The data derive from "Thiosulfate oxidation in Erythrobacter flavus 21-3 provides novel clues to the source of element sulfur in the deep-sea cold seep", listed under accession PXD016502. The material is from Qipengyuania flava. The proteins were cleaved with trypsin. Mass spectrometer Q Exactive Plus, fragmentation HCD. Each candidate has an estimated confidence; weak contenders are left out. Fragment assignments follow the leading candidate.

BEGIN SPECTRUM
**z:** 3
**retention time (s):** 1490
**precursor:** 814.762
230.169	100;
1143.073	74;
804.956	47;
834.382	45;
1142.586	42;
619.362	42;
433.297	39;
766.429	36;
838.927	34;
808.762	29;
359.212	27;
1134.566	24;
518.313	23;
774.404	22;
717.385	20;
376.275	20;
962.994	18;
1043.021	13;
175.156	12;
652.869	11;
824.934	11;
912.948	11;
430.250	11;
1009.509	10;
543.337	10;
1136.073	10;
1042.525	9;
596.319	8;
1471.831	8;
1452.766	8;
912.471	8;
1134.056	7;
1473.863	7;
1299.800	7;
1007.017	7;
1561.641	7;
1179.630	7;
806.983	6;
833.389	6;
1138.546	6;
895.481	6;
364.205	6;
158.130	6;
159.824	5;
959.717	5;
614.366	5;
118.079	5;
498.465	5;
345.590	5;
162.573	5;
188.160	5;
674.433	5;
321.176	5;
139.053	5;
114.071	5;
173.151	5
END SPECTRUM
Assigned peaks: {"y1+ +K[TMT6plex]": 376.28, "y2+ +G": 433.30, "y4+ +GE": 619.36, "y5+ +F": 766.43, "y6+ +E": 895.48, "y7+ +N": 1009.51, "y8+ +E": 1138.55, "y10++ +K[TMT6plex]L": 804.96, "y13++ +AW[Dioxidation]D": 1007.02, "y14++ +A": 1042.53, "b1+ +[TMT6plex]-E": 359.21, "b2+ +A": 430.25, "b5+ +AW[Dioxidation]D": 834.38, "b6++ +K[TMT6plex]": 596.32, "b7++ +L": 652.87, "b8++ +E": 717.39, "b9++ +N": 774.40, "b10++ +E": 838.93, "b11++ +F": 912.47, "y12-NH3++": 962.99, "precursor-H2O+++": 808.76, "intact tag": 230.17, "y14++ iso1": 1043.02}
Top hit: [TMT6plex]-EAAW[Dioxidation]DK[TMT6plex]LENEFGEGK[TMT6plex], probability 85%
Modified residues: a TMT 6/10/11-plex tag on the N-terminus, dioxidation on W4, a TMT 6/10/11-plex tag on K6 and a TMT 6/10/11-plex tag on K15
Formula: C100[13C]12H171N22[15N]3O35
Matched intensity: 61%
Cleavages seen: 11 of 14
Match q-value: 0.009
Precursor neutral mass: 2441.264 Da